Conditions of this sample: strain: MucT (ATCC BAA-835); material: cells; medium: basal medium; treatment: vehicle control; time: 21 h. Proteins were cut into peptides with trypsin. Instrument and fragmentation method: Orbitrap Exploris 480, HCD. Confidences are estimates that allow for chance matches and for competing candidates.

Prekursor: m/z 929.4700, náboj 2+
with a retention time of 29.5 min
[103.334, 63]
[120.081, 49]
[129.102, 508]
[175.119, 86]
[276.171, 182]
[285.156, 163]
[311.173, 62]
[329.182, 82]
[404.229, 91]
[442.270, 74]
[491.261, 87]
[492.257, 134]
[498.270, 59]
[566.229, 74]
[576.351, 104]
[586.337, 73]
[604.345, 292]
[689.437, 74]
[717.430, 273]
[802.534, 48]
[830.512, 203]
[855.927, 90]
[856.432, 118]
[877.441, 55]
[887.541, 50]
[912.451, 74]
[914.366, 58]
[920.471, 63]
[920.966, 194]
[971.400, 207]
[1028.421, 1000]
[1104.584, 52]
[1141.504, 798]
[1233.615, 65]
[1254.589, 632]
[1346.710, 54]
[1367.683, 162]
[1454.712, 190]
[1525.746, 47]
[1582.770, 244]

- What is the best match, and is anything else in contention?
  {"FKGASIILGGSNFGCGSSR": "firm, 99%"}

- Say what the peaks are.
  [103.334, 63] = unknown
[120.081, 49] = immonium F
[129.102, 508] = unknown
[175.119, 86] = y1
[276.171, 182] = b2
[285.156, 163] = unknown
[311.173, 62] = unknown
[329.182, 82] = internal GASI
[404.229, 91] = b4
[442.270, 74] = unknown
[491.261, 87] = b5
[492.257, 134] = unknown
[498.270, 59] = unknown
[566.229, 74] = y6
[576.351, 104] = a6
[586.337, 73] = b6-H2O
[604.345, 292] = b6
[689.437, 74] = a7
[717.430, 273] = b7
[802.534, 48] = unknown
[830.512, 203] = b8
[855.927, 90] = y18²⁺
[856.432, 118] = y18²⁺ iso1
[877.441, 55] = unknown
[887.541, 50] = b9
[912.451, 74] = unknown
[914.366, 58] = unknown
[920.471, 63] = unknown
[920.966, 194] = unknown
[971.400, 207] = y10
[1028.421, 1000] = y11
[1104.584, 52] = unknown
[1141.504, 798] = y12
[1233.615, 65] = unknown
[1254.589, 632] = y13
[1346.710, 54] = unknown
[1367.683, 162] = y14
[1454.712, 190] = y15
[1525.746, 47] = y16
[1582.770, 244] = y17
Apparently also in the isolation window: ALEQALENIEKQPGYR [z=2] - y4 492.257, y9 1104.584, y10 1233.615, y11 1346.710